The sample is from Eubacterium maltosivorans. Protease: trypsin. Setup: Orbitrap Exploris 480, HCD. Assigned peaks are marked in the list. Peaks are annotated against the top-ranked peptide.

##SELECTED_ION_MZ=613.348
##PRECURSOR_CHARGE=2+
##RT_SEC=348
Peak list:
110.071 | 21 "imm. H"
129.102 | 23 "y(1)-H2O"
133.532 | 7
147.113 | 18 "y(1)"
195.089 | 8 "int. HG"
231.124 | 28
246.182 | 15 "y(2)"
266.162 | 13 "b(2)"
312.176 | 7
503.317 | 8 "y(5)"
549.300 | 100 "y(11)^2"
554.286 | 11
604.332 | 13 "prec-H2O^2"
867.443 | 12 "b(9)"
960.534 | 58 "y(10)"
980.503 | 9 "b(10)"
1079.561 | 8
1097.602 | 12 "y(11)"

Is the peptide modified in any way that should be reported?
No modifications to list.

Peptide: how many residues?
12 residues.

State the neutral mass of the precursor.
(m/z − 1.00728) × 2 = 1224.681 Da.

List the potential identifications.
1. KHGATVEGSIVK - very high